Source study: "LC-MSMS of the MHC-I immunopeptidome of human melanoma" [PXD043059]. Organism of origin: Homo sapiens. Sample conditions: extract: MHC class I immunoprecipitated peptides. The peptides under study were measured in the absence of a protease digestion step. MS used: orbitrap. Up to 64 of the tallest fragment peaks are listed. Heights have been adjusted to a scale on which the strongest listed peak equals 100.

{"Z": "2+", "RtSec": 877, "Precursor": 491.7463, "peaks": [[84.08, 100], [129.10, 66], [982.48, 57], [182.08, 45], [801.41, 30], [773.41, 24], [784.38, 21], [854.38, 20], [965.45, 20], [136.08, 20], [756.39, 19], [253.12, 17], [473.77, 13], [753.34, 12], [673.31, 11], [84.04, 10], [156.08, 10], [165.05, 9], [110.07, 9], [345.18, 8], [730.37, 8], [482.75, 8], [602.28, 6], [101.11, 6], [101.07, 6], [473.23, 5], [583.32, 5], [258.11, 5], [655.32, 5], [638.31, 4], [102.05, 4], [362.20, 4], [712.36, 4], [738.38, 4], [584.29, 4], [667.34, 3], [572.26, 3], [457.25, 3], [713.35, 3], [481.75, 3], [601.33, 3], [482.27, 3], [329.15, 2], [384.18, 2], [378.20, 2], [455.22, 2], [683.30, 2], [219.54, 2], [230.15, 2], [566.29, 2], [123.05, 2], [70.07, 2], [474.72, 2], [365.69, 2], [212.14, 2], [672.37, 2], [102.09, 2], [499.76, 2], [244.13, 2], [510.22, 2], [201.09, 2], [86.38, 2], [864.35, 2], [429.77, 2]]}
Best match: KTDKQEAY
Conf.: 99%
Next best: none
PTMs: none; Chemical formula: C42H67N11O16; Bond coverage: 7 of 7; Protein: S-adenosylmethionine decarboxylase proenzyme (AMD1, P17707); Location: 56-63; Taxon: Homo sapiens; Measured neutral mass: 981.478 Da
Identified fragments:
84.04 E-H2O immonium
84.08 K-NH3 immonium
101.07 Q immonium
101.11 a1+
102.05 E immonium
136.08 Y immonium
182.08 y1+
212.14 b2-H2O+
230.15 b2+
253.12 y2+
329.15 int. QEA
345.18 b3+
365.69 b6++
473.23 int. TDKQ
482.75 parent-H2O++
510.22 y4+
583.32 b5-H2O+
584.29 b5-NH3+
601.33 b5+
638.31 y5+
712.36 b6-H2O+
713.35 b6-NH3+
730.37 b6+
753.34 y6+
773.41 a7+
784.38 b7-NH3+
801.41 b7+
854.38 y7+
982.48 parent+